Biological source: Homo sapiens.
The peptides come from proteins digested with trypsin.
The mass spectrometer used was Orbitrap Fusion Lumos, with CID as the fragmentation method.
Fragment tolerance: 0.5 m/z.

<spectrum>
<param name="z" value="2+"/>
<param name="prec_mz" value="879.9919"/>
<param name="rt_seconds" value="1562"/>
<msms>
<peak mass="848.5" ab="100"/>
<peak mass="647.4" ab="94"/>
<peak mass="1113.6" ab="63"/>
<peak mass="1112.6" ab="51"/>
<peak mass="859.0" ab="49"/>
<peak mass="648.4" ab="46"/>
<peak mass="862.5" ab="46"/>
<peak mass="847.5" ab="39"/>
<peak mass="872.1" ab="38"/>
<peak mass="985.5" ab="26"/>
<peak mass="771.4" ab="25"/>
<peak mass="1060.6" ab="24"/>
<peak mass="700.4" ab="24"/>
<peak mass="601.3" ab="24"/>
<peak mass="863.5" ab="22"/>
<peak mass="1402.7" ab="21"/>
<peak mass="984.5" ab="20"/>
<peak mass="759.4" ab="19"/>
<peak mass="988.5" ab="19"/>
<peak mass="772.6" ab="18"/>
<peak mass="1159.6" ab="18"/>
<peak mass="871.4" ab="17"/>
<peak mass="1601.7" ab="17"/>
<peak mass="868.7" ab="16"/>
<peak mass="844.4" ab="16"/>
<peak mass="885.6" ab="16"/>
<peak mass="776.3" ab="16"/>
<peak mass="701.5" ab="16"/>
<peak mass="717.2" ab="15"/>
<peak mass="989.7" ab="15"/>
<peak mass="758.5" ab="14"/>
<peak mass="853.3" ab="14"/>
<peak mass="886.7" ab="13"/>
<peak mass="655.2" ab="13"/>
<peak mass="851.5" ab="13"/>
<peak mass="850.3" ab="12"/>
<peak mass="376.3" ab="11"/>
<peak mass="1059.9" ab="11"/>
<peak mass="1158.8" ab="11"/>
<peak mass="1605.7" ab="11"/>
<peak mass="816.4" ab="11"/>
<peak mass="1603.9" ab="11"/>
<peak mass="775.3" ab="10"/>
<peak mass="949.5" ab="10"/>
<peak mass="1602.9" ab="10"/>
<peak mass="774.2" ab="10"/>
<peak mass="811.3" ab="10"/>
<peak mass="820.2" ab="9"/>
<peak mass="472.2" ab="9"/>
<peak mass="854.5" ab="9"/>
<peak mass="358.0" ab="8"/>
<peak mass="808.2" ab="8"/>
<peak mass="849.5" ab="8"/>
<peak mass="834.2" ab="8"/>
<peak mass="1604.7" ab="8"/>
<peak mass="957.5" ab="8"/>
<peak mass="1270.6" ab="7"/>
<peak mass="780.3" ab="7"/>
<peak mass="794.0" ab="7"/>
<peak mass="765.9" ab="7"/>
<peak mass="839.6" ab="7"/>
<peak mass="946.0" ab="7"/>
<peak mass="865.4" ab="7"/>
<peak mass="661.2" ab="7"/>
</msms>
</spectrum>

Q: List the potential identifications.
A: [+229.1629]-QNEVANVQPSSK[+229.1629] (prob. 99%)

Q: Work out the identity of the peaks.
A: 376.3 = y1, 647.4 = y4, 988.5 = y7, 1158.8 = y9, 472.2 = b2, 601.3 = b3, 700.4 = b4, 771.4 = b5, 885.6 = b6, 984.5 = b7, 1112.6 = b8, 758.5 = y5-NH3, 1270.6 = y10-NH3, 648.4 = y4 iso1

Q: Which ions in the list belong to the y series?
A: y1, y4, y7 and y9.

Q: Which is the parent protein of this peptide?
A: PAX-interacting protein 1 (PAXIP1, Q6ZW49), residues 836 to 847.

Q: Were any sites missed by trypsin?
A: None.

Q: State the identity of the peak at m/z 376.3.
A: m/z: 376.3 | Ion: y1 | Description: the last residue (K), charge 1+